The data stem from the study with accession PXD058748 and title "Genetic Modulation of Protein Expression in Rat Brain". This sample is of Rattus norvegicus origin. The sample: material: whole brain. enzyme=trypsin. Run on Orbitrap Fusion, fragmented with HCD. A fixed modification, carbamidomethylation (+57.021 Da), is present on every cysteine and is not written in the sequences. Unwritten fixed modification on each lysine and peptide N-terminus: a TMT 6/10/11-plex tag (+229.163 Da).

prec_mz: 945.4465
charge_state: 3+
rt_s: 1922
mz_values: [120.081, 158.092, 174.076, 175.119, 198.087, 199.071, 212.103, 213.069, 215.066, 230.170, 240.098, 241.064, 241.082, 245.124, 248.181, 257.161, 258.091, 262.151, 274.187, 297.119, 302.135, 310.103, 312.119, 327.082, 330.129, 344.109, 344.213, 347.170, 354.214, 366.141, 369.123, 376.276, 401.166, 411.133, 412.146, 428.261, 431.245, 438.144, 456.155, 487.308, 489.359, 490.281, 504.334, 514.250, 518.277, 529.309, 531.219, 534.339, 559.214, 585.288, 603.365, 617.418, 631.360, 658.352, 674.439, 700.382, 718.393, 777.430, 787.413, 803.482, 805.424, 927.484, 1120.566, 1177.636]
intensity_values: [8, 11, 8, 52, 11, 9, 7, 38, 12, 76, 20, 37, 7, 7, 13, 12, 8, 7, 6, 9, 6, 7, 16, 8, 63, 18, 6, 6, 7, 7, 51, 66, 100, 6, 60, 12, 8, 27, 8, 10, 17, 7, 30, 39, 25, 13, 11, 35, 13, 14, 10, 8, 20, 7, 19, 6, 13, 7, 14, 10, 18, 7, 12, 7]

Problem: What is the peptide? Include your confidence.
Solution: NSSLSSLSDVDQENNNNEETGPVR, 99%

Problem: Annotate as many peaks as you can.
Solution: {"y1": 175.119, "y2": 274.187, "y4": 428.261, "y5": 529.309, "y6": 658.352, "b1": 344.213, "b2": 431.245, "b3": 518.277, "b4": 631.360, "b5": 718.393, "b6": 805.424, "b9": 1120.566, "y1-NH3": 158.092, "y2-NH3": 257.161, "y3-NH3": 354.214, "b5-H2O": 700.382, "b6-H2O": 787.413, "a3": 490.281, "a4": 603.365, "a6": 777.430, "internal SDV": 302.135, "internal DVD": 330.129, "tag ion": 230.170}

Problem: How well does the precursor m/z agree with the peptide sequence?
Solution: The deviation from the calculated m/z of 945.4461 is +0.4 ppm.

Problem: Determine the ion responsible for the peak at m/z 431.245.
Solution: Peak at m/z 431.245, assigned b2: the first 2 residues (NS), charge 1+.

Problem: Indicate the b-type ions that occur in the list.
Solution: b1, b2, b3, b4, b5, b6 and b9.

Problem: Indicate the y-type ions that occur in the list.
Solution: y1, y2, y4, y5 and y6.